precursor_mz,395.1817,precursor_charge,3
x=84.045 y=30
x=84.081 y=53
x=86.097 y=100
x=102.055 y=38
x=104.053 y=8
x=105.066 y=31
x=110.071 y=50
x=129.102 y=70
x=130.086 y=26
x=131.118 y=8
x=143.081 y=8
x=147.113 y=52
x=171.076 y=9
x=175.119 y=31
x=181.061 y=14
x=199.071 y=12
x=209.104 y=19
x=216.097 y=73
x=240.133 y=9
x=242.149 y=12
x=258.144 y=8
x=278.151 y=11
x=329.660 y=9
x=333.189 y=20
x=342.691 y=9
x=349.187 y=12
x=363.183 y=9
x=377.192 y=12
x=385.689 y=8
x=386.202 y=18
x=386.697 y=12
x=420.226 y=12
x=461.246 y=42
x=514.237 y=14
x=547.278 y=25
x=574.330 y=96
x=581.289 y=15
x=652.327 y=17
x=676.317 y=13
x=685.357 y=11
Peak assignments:
* 129.102 = y1-H2O
* 84.081 = imm(K-NH3)
* 147.113 = y1
* 102.055 = imm(E)
* 84.045 = imm(E-H2O)
* 130.086 = y1-NH3
* 349.187 = y3
* 420.226 = y4
* 377.192 = b3
* 278.151 = y2
* 104.053 = imm(M)
Ranking:
1. M(ox)TKEEEAAMK 90%
Modifications: oxidation on M1
Monoisotopic mass: 1182.5261 Da
Mass error: -2.4 ppm
Share of listed intensity explained: 32%
Backbone bonds with an ion: 5 of 9
Order taken from the database: M1-K3

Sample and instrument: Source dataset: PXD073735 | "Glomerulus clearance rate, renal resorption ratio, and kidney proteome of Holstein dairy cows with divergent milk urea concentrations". Species of origin: Bos taurus. Sample conditions: strain: German Holstein; material: kidney cortex and medulla; medium: total mixed ration, 15% crude protein. The digest was prepared with trypsin. Which instrument? Q Exactive HF.